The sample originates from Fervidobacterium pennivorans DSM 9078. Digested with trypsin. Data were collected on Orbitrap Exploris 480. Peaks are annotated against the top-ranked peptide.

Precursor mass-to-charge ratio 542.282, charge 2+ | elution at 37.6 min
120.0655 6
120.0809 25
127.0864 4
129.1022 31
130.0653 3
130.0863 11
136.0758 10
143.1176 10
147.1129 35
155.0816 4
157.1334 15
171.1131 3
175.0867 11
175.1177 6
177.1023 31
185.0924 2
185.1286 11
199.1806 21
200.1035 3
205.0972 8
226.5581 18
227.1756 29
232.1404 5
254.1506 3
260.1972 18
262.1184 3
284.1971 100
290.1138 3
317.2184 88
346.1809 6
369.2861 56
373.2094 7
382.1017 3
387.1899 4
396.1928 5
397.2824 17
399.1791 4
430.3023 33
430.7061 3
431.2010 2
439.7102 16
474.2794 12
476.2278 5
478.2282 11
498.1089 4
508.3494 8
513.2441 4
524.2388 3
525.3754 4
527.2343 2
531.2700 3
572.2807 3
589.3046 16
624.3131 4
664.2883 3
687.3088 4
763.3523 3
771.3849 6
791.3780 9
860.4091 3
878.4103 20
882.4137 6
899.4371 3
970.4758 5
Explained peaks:
120.0809: Imm-F
157.1334: a2
185.1286: b2
791.3780: b7-NH3
373.2094: y4
771.3849: y7
120.0655: y1
882.4137: y8-NH3
396.1928: b7-NH3 2+
970.4758: y9
624.3131: y6
899.4371: y8
What it could be:
  LAQFNHPGVT	0.85
Modified residues: none; Calculated monoisotopic mass: 1082.5509 Da; Bonds covered: 6 of 9; Protein match: Polymerase/histidinol phosphatase N-terminal domain-containing protein (Ferpe_0423, H9UAM0); Precursor neutral mass: 1082.549 Da; Cleavage: one end was not made by the enzyme